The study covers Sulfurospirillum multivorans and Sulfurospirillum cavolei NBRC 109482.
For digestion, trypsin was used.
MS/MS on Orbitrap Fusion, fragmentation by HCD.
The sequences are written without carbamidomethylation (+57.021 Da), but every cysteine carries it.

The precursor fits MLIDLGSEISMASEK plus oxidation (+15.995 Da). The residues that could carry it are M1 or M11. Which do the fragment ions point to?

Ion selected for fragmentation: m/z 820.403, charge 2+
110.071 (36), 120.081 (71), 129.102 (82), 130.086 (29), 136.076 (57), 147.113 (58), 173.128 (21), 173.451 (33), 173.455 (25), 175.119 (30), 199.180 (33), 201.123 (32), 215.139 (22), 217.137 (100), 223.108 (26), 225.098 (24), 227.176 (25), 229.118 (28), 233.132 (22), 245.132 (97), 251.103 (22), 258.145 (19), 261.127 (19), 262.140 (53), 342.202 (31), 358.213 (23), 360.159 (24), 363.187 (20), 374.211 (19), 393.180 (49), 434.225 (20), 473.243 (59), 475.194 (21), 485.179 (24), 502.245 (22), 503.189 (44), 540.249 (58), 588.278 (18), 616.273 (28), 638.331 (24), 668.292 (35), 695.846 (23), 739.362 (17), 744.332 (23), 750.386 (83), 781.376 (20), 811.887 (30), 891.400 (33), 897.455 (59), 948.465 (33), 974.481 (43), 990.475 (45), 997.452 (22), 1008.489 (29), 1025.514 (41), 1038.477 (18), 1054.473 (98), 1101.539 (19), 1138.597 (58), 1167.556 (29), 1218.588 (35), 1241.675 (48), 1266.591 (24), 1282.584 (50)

MLIDLGSEISM[Oxidation]ASEK, modified at M11. It is M11, and not M1, that fits b(2) at 245.132, b(4) at 473.243 and y(10) at 1054.473.

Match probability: 99%
Fragment assignments: y(1)-H2O 129.10; y(1)-NH3 130.09; y(1) 147.11; a(2) 217.14; b(2) 245.13; y(2)-H2O 258.15; internal LID 342.20; b(3) 358.21; y(3) 363.19; y(4) 434.23; b(4) 473.24; y(6) 668.29; y(7) 781.38; parent-NH3++ 811.89; y(10)-CH4SO 990.48; y(9) 997.45; y(10) 1054.47; y(11) 1167.56; y(12)-CH4SO 1218.59; y(12) 1282.58